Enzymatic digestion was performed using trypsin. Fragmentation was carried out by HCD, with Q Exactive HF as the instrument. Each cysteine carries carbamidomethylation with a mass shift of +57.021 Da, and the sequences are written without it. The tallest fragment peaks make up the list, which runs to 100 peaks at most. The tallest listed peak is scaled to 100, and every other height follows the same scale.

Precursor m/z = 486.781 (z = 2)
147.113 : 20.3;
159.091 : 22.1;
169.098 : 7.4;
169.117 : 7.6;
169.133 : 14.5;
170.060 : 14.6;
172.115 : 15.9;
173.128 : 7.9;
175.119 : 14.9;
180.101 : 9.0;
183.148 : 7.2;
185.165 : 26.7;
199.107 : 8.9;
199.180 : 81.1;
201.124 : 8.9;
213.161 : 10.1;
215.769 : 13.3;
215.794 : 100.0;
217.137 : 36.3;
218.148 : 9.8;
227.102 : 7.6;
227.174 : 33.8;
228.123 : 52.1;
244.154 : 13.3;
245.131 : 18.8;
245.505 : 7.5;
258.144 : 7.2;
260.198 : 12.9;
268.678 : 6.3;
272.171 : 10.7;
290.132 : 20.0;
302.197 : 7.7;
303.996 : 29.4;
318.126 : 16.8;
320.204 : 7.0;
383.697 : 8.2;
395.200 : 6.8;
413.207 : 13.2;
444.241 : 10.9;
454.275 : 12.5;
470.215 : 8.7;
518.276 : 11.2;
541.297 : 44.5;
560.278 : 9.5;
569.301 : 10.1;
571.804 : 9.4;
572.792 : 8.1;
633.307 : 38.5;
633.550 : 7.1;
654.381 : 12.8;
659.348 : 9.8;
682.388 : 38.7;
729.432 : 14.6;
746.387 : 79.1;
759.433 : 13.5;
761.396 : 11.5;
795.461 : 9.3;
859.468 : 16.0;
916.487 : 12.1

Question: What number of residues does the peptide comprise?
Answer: 8 residues.

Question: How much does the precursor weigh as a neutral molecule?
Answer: The m/z less the proton mass (1.00728), all multiplied by 2, is 971.547 Da.

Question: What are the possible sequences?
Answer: LLIDM[Oxidation]VPR
Estimated probability: 99%

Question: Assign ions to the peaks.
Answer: y1 +R at 175.12 | y2 +P at 272.17 | y4 +M[Oxidation]V at 518.28 | y5 +D at 633.31 | y6 +I at 746.39 | y7 +L at 859.47 | b2 +LL at 227.17 | y4-CH4SO at 454.28 | y5-CH4SO at 569.30 | y6-CH4SO at 682.39 | a2 at 199.18

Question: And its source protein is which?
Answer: Transmembrane protein 163 (TMEM163, A6QQX9), residues 269 to 276.

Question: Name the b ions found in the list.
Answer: b2.

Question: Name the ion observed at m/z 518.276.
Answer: The annotation at m/z 518.276 is y4, which stands for the last 4 residues (MVPR), charge 1+.

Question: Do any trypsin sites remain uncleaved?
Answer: No site was missed.